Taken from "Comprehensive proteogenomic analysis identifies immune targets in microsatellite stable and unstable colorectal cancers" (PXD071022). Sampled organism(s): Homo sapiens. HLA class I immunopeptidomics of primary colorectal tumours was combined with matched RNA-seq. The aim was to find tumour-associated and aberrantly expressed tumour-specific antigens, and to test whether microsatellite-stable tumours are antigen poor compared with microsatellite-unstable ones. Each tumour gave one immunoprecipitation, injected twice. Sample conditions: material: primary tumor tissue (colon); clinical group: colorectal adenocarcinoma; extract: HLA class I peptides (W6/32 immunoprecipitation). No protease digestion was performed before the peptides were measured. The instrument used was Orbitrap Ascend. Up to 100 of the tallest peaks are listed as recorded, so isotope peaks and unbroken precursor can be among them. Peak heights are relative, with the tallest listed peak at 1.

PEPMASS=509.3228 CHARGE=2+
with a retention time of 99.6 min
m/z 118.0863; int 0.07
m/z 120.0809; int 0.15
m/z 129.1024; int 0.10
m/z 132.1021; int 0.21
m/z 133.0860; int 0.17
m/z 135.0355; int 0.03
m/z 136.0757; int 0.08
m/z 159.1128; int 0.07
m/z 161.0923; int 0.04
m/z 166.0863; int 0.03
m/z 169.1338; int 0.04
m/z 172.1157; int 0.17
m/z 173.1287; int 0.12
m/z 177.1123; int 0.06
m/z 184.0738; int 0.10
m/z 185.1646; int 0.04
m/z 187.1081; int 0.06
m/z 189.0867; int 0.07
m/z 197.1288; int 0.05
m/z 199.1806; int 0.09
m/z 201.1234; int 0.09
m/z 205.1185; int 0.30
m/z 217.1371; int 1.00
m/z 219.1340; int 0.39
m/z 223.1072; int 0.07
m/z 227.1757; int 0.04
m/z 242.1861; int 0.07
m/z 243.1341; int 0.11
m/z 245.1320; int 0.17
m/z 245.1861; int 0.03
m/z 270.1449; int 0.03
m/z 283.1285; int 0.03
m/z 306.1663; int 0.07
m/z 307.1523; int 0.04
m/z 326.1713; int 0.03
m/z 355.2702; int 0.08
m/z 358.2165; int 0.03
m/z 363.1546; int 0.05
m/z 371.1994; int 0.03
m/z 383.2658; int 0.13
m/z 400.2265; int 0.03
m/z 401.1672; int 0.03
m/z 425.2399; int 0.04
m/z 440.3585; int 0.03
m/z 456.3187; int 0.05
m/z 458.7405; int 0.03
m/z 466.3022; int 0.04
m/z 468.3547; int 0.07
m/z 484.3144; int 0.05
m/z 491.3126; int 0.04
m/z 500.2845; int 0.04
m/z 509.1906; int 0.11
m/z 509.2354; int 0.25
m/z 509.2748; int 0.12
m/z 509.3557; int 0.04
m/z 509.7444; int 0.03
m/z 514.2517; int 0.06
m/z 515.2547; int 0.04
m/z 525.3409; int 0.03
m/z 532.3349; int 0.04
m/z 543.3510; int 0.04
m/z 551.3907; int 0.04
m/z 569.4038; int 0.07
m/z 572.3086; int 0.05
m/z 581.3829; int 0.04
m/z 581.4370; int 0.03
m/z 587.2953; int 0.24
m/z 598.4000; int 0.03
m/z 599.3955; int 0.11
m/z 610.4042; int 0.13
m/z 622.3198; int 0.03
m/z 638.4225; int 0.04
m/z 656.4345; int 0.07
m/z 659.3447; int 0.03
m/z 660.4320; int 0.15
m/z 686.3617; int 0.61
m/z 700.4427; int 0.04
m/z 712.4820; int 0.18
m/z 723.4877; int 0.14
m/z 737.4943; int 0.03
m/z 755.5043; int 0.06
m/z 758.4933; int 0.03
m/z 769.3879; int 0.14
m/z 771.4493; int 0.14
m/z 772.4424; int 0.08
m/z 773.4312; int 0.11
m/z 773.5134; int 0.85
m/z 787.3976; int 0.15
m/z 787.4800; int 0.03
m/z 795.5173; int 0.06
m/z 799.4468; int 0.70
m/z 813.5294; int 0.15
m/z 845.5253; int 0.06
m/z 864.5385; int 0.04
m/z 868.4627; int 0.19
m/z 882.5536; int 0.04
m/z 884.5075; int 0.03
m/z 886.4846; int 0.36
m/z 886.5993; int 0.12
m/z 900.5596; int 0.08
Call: MIIKLITSV
Reliability: 99%
Theoretical neutral mass: 1016.6304 Da; Precursor error: +0.6 ppm; From protein: Glycogen phosphorylase, liver form (PYGL, P06737); Position in protein: 619-627; Protein's organism: Homo sapiens; Order taken from the database: none
Peaks accounted for: y1 at 118.0863 | y2-H2O at 187.1081 | y2 at 205.1185 | a2 at 217.1371 | b2 at 245.1320 | y3 at 306.1663 | int. IIK at 355.2702 | b3 at 358.2165 | int. KLIT at 456.3187 | int. IIKL at 468.3547 | y5 at 532.3349 | b5-H2O at 581.3829 | b5 at 599.3955 | y6 at 660.4320 | b6 at 712.4820 | y7-H2O at 755.5043 | y7 at 773.5134 | b7-H2O at 795.5173 | b7 at 813.5294 | b8-H2O at 882.5536 | y8 at 886.5993 | b8 at 900.5596